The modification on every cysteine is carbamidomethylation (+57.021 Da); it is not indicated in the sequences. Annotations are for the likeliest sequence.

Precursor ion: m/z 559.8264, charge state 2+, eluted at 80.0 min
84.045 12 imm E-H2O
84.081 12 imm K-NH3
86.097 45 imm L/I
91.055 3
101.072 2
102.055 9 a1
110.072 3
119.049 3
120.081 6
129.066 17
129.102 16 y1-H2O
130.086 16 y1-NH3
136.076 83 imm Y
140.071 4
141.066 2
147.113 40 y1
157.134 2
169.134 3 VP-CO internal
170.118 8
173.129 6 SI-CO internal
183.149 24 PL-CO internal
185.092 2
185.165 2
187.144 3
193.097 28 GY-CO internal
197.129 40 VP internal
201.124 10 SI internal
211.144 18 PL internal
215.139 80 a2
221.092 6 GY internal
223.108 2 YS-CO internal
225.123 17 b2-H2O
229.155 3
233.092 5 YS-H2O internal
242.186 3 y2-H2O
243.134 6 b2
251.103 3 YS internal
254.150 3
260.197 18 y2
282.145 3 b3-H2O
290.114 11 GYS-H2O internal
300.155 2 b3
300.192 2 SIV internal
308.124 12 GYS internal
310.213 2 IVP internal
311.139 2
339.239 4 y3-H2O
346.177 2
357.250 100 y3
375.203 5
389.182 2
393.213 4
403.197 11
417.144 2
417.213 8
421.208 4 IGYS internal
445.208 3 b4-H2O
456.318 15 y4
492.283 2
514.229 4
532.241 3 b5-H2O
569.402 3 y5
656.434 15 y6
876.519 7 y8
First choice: EIGYSIVPLK
Estimated confidence: 99%
PTMs: none
Chemical formula: C53H87N11O15
Error: -0.1 ppm
Bonds covered: 8 of 9
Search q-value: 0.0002
Protein: SsrA-binding protein (smpB, P66862)

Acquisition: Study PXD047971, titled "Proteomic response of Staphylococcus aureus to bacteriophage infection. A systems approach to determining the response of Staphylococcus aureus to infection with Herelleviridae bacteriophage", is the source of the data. Species of origin: Staphylococcus aureus. Sample conditions: strain: SA191REV (sequence type 239); material: cells; medium: LB. Proteins were digested with trypsin. Recorded on Q Exactive HF.